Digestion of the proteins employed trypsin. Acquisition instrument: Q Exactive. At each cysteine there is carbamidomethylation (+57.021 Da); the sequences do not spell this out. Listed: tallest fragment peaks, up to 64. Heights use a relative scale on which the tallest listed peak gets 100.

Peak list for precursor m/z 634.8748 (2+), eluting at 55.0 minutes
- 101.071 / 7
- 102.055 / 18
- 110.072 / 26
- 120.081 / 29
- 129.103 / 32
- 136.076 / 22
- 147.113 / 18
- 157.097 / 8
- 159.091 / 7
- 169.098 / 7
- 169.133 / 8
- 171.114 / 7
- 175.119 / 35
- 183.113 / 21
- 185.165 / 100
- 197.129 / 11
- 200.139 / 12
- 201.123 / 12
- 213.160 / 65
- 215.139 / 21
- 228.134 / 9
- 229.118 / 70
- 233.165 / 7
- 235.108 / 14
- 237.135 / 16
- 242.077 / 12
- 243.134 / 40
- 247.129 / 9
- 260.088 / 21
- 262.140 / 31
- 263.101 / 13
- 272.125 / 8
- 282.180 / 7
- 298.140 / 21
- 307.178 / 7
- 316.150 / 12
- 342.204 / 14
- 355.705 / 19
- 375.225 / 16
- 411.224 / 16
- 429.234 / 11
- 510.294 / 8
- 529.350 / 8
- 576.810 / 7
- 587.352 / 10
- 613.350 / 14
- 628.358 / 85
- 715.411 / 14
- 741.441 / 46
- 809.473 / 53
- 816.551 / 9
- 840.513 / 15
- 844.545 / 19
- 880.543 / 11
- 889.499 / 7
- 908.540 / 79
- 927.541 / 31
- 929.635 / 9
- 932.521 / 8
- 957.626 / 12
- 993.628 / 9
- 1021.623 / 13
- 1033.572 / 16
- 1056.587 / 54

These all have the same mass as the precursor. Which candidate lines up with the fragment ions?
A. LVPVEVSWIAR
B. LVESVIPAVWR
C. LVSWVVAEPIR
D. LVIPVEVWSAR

B
b and y ions matched in the spectrum: 3 for A, 11 for B, 3 for C and 3 for D.

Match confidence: secure
Annotated peaks: 185.17 -> a2, 628.36 -> y5, 908.54 -> b9, 229.12 -> int(VE), 213.16 -> b2, 1056.59 -> y9, 809.47 -> b8, 741.44 -> y6, 175.12 -> y1, 927.54 -> y8, 298.14 -> int(VES-H2O), 102.06 -> E immonium, 411.22 -> b4-H2O, 840.51 -> y7, 342.20 -> b3, 201.12 -> int(VE-CO), 316.15 -> int(VES), 429.23 -> b4, 510.29 -> b5-H2O, 169.10 -> int(PA), 282.18 -> int(IPA), 171.11 -> int(AV), 159.09 -> W immonium